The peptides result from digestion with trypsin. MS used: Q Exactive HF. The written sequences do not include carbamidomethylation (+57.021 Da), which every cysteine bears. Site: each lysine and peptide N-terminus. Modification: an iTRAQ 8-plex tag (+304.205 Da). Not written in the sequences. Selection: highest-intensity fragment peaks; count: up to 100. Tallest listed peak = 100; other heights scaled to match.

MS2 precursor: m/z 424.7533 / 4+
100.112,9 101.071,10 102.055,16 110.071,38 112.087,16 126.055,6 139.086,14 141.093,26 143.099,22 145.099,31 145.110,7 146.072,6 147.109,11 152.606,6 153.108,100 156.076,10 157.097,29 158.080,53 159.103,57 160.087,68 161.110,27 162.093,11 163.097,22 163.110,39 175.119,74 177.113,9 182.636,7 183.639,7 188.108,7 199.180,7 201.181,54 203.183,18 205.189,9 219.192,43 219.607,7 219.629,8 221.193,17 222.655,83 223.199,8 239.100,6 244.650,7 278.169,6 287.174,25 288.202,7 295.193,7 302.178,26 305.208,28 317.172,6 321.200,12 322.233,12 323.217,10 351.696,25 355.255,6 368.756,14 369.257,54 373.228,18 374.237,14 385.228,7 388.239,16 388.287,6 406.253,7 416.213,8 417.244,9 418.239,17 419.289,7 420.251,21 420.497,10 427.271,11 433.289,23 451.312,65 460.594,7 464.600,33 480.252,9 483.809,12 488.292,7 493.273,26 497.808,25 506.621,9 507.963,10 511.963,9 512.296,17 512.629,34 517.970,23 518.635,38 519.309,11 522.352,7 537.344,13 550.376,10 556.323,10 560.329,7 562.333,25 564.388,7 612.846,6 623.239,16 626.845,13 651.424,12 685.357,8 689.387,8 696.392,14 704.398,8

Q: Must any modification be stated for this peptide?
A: No reportable modification.

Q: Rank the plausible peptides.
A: KQEEELRR - secure, 99%

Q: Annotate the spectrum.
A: 101.071: imm Q, 102.055: imm E, 112.087: imm R-NH3, 175.119: y1, 222.655: y3 2+, 278.169: y4-H2O 2+, 287.174: y4 2+, 305.208: cleaved tag, 351.696: y5 2+, 369.257: b1 2+, 416.213: y6 2+, 420.251: prec-H2O 4+, 420.497: prec-NH3 4+, 427.271: y3-NH3, 433.289: b2 2+, 480.252: y7 2+, 497.808: b3 2+, 507.963: b7 3+, 556.323: y4-NH3, 562.333: b4 2+, 626.845: b5 2+, 685.357: y5-NH3

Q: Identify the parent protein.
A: Myosin heavy chain 95F (C7M84_004924, A0A3R7N3Q3), residues 935 to 942.

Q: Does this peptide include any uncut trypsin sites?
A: Yes: after K1 and R7 (2 in all).